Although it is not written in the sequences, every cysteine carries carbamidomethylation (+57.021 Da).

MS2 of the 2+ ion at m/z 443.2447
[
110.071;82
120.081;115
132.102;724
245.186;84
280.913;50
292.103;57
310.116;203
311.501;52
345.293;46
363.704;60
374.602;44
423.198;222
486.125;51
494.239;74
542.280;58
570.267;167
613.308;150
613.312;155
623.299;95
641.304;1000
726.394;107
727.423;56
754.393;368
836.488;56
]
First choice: GDHLFALL, 99%
Modifications: none; Backbone bonds with an ion: 5 of 7; Taxon: Homo sapiens; Specificity: one end was not made by the enzyme; Order taken from the database: G1-H3
Annotated peaks:
* 641.304 = b6
* 132.102 = y1
* 754.393 = b7
* 423.198 = b4
* 310.116 = b3
* 570.267 = b5
* 613.308 = a6
* 120.081 = imm F
* 726.394 = a7
* 623.299 = b6-H2O
* 245.186 = y2
* 110.071 = imm H
* 292.103 = b3-H2O

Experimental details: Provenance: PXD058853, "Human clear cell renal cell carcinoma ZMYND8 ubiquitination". The specimen is from Homo sapiens. Sample details: strain: HEK293T; material: cell lysate immunoprecipitate; genotype: overexpression of tagged ZMYND8, ubiquitin and SPOP. The proteins had been digested by trypsin. Instrument used: LTQ Orbitrap Elite. Where isotope peaks gave a fragment's charge, it was converted to its singly charged m/z.